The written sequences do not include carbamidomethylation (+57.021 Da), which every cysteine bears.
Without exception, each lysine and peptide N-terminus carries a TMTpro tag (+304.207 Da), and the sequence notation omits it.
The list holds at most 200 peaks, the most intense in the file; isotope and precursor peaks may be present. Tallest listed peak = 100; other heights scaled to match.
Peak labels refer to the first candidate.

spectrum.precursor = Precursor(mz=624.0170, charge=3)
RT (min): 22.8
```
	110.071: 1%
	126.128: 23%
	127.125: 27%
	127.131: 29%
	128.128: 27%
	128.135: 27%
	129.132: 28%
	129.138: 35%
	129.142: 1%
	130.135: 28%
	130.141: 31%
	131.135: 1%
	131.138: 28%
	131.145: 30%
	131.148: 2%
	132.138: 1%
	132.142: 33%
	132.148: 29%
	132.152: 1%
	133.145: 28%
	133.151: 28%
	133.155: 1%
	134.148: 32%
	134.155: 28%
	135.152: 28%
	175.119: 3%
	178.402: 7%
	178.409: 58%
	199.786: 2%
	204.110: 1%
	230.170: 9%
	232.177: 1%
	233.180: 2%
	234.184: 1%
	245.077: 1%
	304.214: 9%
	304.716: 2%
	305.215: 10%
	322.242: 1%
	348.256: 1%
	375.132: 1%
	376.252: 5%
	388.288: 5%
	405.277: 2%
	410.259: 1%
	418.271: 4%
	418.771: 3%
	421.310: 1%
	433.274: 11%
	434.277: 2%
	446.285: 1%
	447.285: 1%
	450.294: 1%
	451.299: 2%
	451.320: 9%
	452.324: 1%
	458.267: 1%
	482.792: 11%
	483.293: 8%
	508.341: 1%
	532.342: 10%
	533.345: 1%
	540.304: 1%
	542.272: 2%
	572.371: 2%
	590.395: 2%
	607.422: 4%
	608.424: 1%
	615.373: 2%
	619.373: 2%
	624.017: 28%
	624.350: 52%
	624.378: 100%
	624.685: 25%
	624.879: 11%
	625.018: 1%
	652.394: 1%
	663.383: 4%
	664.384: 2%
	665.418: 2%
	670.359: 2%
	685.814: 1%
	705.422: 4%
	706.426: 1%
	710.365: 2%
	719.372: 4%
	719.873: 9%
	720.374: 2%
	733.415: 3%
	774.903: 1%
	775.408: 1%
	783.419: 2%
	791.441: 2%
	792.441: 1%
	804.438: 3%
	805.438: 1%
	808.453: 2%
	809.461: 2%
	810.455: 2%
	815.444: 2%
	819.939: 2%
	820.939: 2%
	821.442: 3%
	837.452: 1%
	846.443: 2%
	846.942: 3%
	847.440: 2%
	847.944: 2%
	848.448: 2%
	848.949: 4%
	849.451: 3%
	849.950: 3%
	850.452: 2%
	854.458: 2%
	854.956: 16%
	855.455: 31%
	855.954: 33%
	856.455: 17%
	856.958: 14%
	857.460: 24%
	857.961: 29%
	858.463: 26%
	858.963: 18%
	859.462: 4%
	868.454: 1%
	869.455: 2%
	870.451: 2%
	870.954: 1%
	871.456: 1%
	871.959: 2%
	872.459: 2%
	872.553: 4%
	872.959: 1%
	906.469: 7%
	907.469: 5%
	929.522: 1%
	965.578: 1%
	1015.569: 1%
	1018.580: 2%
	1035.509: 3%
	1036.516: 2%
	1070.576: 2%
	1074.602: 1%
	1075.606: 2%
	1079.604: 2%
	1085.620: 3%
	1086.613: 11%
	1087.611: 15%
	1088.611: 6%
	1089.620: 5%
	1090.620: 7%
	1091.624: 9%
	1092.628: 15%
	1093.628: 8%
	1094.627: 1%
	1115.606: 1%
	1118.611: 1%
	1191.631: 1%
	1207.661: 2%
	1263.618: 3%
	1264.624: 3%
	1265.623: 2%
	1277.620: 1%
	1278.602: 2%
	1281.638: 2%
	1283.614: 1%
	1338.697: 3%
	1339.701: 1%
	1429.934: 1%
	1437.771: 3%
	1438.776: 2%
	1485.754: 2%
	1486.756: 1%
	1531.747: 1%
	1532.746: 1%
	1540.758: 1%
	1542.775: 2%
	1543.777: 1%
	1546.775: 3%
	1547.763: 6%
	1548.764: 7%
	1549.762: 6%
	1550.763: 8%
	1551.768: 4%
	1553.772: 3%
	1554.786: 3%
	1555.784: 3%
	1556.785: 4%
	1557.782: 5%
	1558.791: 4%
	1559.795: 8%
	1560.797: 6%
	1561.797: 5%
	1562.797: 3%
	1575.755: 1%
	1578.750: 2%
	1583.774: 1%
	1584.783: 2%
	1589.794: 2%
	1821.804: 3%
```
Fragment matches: y1 = 451.320; y2 = 607.422; y2++ = 304.214; y4++ = 418.271; y5++ = 482.792; y6 = 1079.604; y6++ = 540.304; y7 = 1207.661; y8 = 1338.697; y9 = 1437.771; b1 = 433.274; b2 = 532.342; b3 = 663.383; b4 = 791.441; b5 = 906.469; b6 = 1035.509; b8 = 1263.618; b9++ = 710.365; y2-NH3 = 590.395; y3-NH3 = 705.422; a1 = 405.277; precursor+++ = 624.017; intact tag = 305.215; reporter = 126.128; reporter = 127.125; reporter = 127.131; reporter = 128.128; reporter = 128.135; reporter = 129.132; reporter = 129.138; reporter = 129.142; reporter = 130.135; reporter = 130.141; reporter = 131.135; reporter = 131.138; reporter = 131.145; reporter = 131.148; reporter = 132.138; reporter = 132.142; reporter = 132.148; reporter = 132.152; reporter = 133.145; reporter = 133.151; reporter = 133.155; reporter = 134.148; reporter = 134.155; reporter = 135.152; y2++ isotope = 304.716; y4++ isotope = 418.771; b1 isotope = 434.277; y1 isotope = 452.324; y5++ isotope = 483.293; b2 isotope = 533.345; y2 isotope = 608.424; precursor+++ isotope = 624.350; precursor+++ 2nd isotope = 624.685; precursor+++ 3rd isotope = 625.018; b3 isotope = 664.384; y3-NH3 isotope = 706.426; b4 isotope = 792.441; b5 isotope = 907.469; b6 isotope = 1036.516; b8 isotope = 1264.624; b8 2nd isotope = 1265.623; y8 isotope = 1339.701; y9 isotope = 1438.776
Assignment: QVMQDELDRK, 99%
PTMs: only the fixed ones
Formula: C67[13C]14H138N18[15N]4O25S
Theoretical neutral mass: 1869.0275 Da
Precursor mass error: +0.9 ppm
Cleavages seen: 8 of 9
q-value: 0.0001
Protein: Unconventional myosin-Va (MYO5A, Q9Y4I1)
Location: 1170-1179
Residues whose order the peaks leave open: L7-D8

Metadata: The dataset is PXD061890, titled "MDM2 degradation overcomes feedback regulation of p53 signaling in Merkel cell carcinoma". Taxonomy: Homo sapiens. The enzyme used for digestion was trypsin. Mass spectrometer: Orbitrap Fusion Lumos. Fragmentation method: HCD.